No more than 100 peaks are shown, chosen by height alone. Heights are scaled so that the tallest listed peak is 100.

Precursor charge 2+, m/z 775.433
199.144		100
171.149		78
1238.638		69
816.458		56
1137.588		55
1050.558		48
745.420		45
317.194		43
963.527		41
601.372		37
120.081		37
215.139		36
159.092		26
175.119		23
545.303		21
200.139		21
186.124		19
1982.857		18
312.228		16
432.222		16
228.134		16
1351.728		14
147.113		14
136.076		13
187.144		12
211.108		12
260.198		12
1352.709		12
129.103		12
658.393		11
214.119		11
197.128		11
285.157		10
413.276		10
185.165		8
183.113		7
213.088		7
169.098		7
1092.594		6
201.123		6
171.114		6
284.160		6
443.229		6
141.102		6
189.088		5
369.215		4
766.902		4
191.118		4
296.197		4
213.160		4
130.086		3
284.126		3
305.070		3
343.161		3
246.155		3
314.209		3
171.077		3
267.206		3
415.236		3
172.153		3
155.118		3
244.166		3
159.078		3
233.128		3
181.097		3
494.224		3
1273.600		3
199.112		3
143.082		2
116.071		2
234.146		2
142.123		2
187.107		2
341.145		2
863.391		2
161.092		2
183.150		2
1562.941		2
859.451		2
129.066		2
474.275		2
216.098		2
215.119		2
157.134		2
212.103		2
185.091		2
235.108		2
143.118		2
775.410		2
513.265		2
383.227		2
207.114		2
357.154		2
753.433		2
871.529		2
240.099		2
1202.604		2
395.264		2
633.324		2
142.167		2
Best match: VVITSSFASIIDAAR
Confidence: firm
Other contenders: -
Explained intensity: 68% | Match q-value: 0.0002 | Taxon: Verticillium dahliae | Residues the ladder does not order: none
Fragment annotation: F immonium at 120.081, internal-AA at 143.082, internal-AS at 159.078, internal-TS-CO at 161.092, internal-TS-H2O at 171.077, a2 at 171.149, a2 iso1 at 172.153, y1 at 175.119, internal-SI-H2O at 183.113, internal-VI-CO at 185.165, internal-IT-CO at 187.144, internal-TS at 189.088, internal-IT-H2O at 197.128, b2 at 199.144, internal-SI at 201.123, internal-SF-CO at 207.114, internal-VI at 213.160, internal-IT at 215.139, internal-SF at 235.108, y2 at 246.155, internal-VIT-H2O at 296.197, b3 at 312.228, internal-VIT at 314.209, y3 at 317.194, b4-H2O at 395.264, b4 at 413.276, y4 at 432.222, y5 at 545.303, y6 at 658.393, y7 at 745.420, y8 at 816.458, y9 at 963.527, y10 at 1050.558, y11 at 1137.588, y12 at 1238.638, y13 at 1351.728

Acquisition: This one is from Verticillium dahliae JR2. Mycelium grown 5 days in potato dextrose medium; protein extraction, GFP-Trap agarose pull-down, chloroform-methanol extraction, trypsin digest with RapiGest, StageTip cleanup; nanoLC-MS/MS on Q Exactive HF (HCD), MaxQuant/Perseus label-free analysis. Sample conditions: strain: JR2; material: mycelium; medium: potato dextrose medium; time: 5 days growth; extract: GFP-Trap pull-down eluate. For digestion, trypsin was used. Instrument used: Q Exactive HF. Multiply charged fragments may be listed at their singly charged m/z, since the data were charge-deconvoluted.